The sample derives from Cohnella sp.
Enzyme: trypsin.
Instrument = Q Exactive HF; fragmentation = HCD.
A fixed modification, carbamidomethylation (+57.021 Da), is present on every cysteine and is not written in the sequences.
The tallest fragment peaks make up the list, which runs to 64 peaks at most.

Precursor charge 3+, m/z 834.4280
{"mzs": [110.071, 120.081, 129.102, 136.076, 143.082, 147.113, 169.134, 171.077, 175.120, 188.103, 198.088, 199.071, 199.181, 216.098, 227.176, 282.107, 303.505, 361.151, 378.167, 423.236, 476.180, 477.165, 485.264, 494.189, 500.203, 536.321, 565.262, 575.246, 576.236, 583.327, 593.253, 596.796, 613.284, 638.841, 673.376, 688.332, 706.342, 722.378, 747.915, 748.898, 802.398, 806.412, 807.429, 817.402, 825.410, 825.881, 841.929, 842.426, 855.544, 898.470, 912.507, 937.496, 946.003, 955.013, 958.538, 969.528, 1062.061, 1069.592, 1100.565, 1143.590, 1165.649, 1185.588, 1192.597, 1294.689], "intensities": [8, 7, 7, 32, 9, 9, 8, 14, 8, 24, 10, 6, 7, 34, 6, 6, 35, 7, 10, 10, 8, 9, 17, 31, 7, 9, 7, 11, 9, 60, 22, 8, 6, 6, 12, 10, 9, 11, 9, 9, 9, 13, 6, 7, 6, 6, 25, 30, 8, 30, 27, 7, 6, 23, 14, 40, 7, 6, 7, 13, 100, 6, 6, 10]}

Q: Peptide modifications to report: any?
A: None to report.

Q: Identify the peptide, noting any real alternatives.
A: NTYDVILADTTEPVGPAAHLFTR
Assignment confidence: 0.99

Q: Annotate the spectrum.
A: 1165.649 = y11; 583.327 = y11(2+); 969.528 = y9; 216.098 = b2; 136.076 = Y immonium; 494.189 = b4; 842.426 = y16(2+)+i; 898.470 = y17(2+); 912.507 = y8; 841.929 = y16(2+); 188.103 = a2; 955.013 = y18(2+); 593.253 = b5; 485.264 = y9(2+); 806.412 = y15(2+); 1143.590 = y21(2+); 673.376 = y5; 575.246 = b5-H2O; 1294.689 = y12; 688.332 = b6-H2O; 198.088 = b2-H2O; 378.167 = YDV internal; 423.236 = y3; 706.342 = b6; 477.165 = b4-NH3; 576.236 = b5-NH3; 143.082 = AA internal; 802.398 = b7-NH3; 748.898 = y14(2+); 536.321 = y4; 476.180 = b4-H2O; 175.120 = y1; 110.071 = H immonium; 1062.061 = y20(2+); 199.181 = IL-CO internal; 565.262 = a5; 120.081 = F immonium; 361.151 = b3-H2O; 946.003 = y18-H2O(2+); 638.841 = y12-H2O(2+); 227.176 = IL internal; 199.071 = b2-NH3